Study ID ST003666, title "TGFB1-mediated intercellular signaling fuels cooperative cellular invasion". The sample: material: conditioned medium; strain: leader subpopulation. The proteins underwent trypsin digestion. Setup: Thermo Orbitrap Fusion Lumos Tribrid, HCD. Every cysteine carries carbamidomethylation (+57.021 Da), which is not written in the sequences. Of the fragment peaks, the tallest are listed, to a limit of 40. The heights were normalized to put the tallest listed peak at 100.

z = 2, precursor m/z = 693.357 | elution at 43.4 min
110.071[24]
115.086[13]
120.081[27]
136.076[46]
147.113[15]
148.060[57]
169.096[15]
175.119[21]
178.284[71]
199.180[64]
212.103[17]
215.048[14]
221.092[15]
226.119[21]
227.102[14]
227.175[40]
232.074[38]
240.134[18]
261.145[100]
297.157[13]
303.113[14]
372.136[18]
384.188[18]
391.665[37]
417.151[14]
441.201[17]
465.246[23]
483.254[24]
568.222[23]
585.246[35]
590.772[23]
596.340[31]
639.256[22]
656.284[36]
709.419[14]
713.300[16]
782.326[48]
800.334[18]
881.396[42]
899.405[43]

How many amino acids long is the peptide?
A total of 14 residues.

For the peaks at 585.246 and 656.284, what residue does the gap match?
They sit 71.038 apart, and that matches alanine (A) (residue mass 71.037).

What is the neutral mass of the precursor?
1384.699 Da, obtained as 2 × (m/z − 1.00728).

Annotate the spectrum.
148.060 is y1, 261.145 is y2, 232.074 is b2, 303.113 is b3, 417.151 is b4, 585.246 is b6, 656.284 is b7, 713.300 is b8, 800.334 is b9, 899.405 is b10, 568.222 is b6-17, 639.256 is b7-17, 782.326 is b9-18, 881.396 is b10-18, 169.096 is int PA, 199.180 is int IL-28, 212.103 is int NP, 227.175 is int IL, 240.134 is int PAA, 297.157 is int PAAG, 384.188 is int PAAGS, 483.254 is int PAAGSV

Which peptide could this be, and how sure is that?
ACANPAAGSVILLE
Probability correct: 0.99

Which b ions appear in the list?
b2, b3, b4, b6, b7, b8, b9 and b10.

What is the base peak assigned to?
Ion: y2. m/z: 261.145. Corresponds to the last 2 residues (LE), charge 1+.